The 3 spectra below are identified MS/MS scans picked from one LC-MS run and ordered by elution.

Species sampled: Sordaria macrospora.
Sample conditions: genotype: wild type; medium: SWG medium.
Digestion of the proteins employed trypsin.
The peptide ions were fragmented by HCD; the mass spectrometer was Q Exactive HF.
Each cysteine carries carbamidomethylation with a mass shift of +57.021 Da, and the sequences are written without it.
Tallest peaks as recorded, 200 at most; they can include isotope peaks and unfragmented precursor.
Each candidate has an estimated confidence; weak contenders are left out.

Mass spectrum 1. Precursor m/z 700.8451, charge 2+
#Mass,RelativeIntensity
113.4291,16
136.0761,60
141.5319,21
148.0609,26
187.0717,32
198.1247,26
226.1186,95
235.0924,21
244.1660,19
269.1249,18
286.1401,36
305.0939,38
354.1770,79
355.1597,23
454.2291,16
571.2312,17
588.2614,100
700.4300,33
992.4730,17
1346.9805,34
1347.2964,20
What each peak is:
148.0609 y1
187.0717 b2
235.0924 y2
286.1401 b3
354.1770 int PQQ
355.1597 int EPQ
454.2291 b5-H2O
571.2312 y5-NH3
588.2614 y5
First choice: EGVVSVLEPQQSE
Posterior probability: 0.90
Protein match: Pre-mRNA-processing factor 19 (SMACR_02058, A0A8S8ZQC8)

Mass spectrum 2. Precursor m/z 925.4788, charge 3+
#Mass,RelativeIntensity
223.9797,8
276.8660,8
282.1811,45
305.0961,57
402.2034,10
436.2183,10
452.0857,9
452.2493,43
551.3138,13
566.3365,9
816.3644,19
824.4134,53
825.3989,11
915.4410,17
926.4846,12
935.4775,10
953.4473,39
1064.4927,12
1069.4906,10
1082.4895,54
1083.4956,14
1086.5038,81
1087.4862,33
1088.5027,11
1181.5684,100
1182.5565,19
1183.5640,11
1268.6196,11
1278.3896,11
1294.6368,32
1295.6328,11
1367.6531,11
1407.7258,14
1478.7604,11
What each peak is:
282.1811 int PIA
452.2493 y4
551.3138 y5
816.3644 b8
824.4134 y8
915.4410 b9
953.4473 y9
1064.4927 y10-H2O
1069.4906 b11-NH3
1082.4895 y10
1083.4956 y10 13C
1086.5038 b11
1181.5684 y11
1294.6368 y12
1295.6328 y12 13C
1367.6531 b14
1407.7258 y13
1478.7604 y14
First choice: ESGEKDVAVGNPIAILVEEGTDVSAFK
Posterior probability: 0.90
Protein match: Acetyltransferase component of pyruvate dehydrogenase complex (SMACR_09047, A0A8S8ZK53)

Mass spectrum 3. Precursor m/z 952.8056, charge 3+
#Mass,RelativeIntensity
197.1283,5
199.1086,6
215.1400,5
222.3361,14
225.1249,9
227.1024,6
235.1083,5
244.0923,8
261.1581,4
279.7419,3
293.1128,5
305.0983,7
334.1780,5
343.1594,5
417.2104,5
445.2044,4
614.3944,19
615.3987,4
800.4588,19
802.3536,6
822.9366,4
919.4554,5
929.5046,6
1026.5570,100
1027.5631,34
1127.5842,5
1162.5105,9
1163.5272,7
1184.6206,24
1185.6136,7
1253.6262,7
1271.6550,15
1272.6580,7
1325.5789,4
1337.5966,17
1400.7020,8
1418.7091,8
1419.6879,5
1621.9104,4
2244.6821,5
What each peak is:
199.1086 int TP
215.1400 a2
225.1249 b2-H2O
227.1024 int PE
235.1083 int FS
244.0923 int NE
261.1581 int LF
293.1128 int YE
343.1594 int VNE
445.2044 b4-H2O
614.3944 y5
615.3987 y5 13C
800.4588 y7
802.3536 b7-H2O
919.4554 b8
929.5046 y8
1026.5570 y9
1027.5631 y9 13C
1127.5842 y10
1162.5105 b10
1184.6206 y11
1185.6136 y11 13C
1253.6262 y12-H2O
1271.6550 y12
1272.6580 y12 13C
1325.5789 b11
1400.7020 y13-H2O
1418.7091 y13
First choice: ELGYEEVVNEYLFSGTPEADNLLVR
Posterior probability: 0.90
Protein match: HypA protein (SMACR_02639, A0A8S9A2Q6)